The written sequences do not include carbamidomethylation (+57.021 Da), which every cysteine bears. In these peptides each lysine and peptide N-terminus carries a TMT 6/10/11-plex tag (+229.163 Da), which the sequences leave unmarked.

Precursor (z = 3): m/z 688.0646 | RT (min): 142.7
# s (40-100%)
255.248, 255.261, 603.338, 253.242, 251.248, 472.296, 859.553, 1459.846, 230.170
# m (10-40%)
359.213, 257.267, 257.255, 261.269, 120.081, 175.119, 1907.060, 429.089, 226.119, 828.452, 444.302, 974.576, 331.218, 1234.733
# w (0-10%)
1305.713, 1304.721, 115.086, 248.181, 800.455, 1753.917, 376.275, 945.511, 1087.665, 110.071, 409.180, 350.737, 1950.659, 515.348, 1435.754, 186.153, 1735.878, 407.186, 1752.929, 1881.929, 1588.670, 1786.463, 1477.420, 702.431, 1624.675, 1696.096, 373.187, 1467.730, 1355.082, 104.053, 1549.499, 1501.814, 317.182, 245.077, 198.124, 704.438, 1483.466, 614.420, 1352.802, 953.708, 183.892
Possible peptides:
* EIMPQFLDEVVKR	0.99
Mods: only the fixed ones
Theoretical neutral mass: 2061.1698 Da
Precursor mass error: +1.0 ppm
Explained intensity: 40%
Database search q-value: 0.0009
From protein: Aldehyde dehydrogenase 9 family, member A1a, tandem duplicate 2 (A0A3Q2CWT6)
Organism: Cyprinodon variegatus
Precursor neutral mass: 2061.172 Da
Residues whose order the peaks leave open: P4-Q5, E9-K12
Fragment ions: 175.119: y1; 859.553: y5; 974.576: y6; 1087.665: y7; 1234.733: y8; 1459.846: y10; 359.213: b1; 472.296: b2; 603.338: b3; 828.452: b5; 515.348: y2-NH3; 614.420: y3-NH3; 331.218: a1; 444.302: a2; 800.455: a5; 373.187: internal PQF; 104.053: imm(M); 120.081: imm(F); 230.170: cleaved tag

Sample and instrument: Source species: Cyprinodon variegatus. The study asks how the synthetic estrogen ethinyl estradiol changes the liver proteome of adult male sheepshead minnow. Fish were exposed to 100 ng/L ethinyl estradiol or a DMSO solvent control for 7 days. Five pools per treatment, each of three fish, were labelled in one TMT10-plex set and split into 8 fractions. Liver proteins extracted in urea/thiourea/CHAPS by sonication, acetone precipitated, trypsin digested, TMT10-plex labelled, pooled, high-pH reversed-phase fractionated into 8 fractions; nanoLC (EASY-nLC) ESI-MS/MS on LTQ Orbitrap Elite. Recorded for this sample: run type: fraction series; material: liver; sex: male; TMT mix: 5 ethinyl estradiol 100 ng/L pools and 5 solvent control (DMSO) pools; time: 7 days exposure. Protease for the digest: trypsin. The instrument in this experiment was LTQ Orbitrap Elite.